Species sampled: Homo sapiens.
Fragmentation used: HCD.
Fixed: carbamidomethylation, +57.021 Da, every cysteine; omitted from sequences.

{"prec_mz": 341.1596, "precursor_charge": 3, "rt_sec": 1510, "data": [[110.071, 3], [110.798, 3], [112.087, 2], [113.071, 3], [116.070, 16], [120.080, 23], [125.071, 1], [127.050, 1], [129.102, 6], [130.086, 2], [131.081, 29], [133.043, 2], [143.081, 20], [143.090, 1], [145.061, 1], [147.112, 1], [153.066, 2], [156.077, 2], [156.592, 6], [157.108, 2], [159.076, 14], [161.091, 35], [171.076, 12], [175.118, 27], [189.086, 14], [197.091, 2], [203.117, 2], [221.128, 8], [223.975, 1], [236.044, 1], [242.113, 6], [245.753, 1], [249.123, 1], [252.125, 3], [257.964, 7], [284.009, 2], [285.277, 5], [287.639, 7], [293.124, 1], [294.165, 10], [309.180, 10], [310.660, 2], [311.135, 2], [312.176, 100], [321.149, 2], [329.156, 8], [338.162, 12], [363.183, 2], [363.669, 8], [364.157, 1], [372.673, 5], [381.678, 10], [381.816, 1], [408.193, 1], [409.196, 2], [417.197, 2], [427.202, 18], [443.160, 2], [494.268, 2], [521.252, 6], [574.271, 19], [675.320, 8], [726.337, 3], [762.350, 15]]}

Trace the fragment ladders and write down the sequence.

The precursor at m/z 341.1596, charge 3+, has a neutral mass of 1020.457 Da.

Reading the y ions from the C-terminus, with water plus a proton (19.018) as the start:
y1 175.118: +156.100 = R
y2 312.176: +137.058 = H
y3 427.202: +115.026 = a mass that would fit D
y4 574.271: +147.069 = F
y5 675.320: +101.049 = T
y6 762.350: +87.030 = S
Going from the last y ion to the whole peptide (MH+): 259.11 = tentatively C(+57.02) + V, or M + Q, order unknown

Combined: [259.11]STF[115.026]HR. These steps give only the mass of each gap.

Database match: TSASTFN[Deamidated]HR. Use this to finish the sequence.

- TSA: calculated 259.117, observed 259.11
- N[Deamidated]: calculated 115.027, observed 115.026
Whole peptide: calculated 1020.462 Da, measured 1020.457.

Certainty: 99%
Identified fragments: 312.176 = y2+ | 161.091 = a2+ | 131.081 = int SA-CO | 175.118 = y1+ | 120.080 = F immonium | 574.271 = y4+ | 427.202 = y3+ | 762.350 = y6+ | 159.076 = int SA | 189.086 = b2+ | 171.076 = b2-H2O+ | 338.162 = y5++ | 381.678 = y6++ | 294.165 = y2-H2O+ | 221.128 = int TF-CO | 329.156 = y5-H2O++ | 675.320 = y5+ | 287.639 = y4++ | 242.113 = b3-H2O+ | 156.592 = y2++ | 372.673 = y6-H2O++ | 110.071 = H immonium | 157.108 = y1-H2O+ | 112.087 = R-NH3 immonium | 417.197 = y7++ | 249.123 = int TF | 408.193 = y7-H2O++